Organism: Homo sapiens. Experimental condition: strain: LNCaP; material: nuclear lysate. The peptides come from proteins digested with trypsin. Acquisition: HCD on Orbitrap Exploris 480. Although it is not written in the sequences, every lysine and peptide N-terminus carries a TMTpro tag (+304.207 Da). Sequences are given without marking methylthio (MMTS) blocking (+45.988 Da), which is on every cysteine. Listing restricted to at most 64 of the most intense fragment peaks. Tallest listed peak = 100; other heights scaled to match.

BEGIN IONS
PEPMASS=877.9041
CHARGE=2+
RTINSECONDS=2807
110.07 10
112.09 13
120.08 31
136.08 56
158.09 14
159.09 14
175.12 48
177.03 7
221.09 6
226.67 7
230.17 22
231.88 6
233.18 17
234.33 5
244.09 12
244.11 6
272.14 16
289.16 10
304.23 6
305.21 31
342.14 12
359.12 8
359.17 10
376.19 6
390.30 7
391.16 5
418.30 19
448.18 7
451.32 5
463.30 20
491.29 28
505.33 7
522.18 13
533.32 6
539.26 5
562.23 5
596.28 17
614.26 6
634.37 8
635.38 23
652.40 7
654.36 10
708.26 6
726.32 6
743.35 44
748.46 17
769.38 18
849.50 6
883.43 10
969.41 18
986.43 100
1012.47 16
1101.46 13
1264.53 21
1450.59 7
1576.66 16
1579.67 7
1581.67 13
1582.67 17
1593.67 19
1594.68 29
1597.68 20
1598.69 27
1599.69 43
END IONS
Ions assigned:
m/z 112.09: R-NH3 immonium
m/z 120.08: F immonium
m/z 136.08: Y immonium
m/z 158.09: y1-NH3
m/z 159.09: W immonium
m/z 175.12: y1
m/z 221.09: int(GY)
m/z 244.09: int(NE)
m/z 272.14: y2-NH3
m/z 289.16: y2
m/z 305.21: intact tag
m/z 359.12: int(DNE)
m/z 359.17: y3-NH3
m/z 376.19: y3
m/z 391.16: int(NEF)
m/z 448.18: int(NEFG)
m/z 463.30: a1
m/z 491.29: b1
m/z 522.18: int(YDNE)
m/z 539.26: y4
m/z 596.28: y5
m/z 654.36: b2
m/z 726.32: y6-NH3
m/z 743.35: y6
m/z 769.38: b3
m/z 883.43: b4
m/z 969.41: y8-NH3
m/z 986.43: y8
m/z 1012.47: b5
m/z 1101.46: y9
m/z 1264.53: y10
Peptide: WYDNEFGYSNR, probability 99%
Mods: only the fixed ones; Chemical formula: C74[13C]7H108N18[15N]2O24; Calculated monoisotopic mass: 1753.8021 Da; Error: -4.8 ppm; Share of listed intensity explained: 60%; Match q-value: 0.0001; Taxon: Homo sapiens; Residues the ladder does not order: none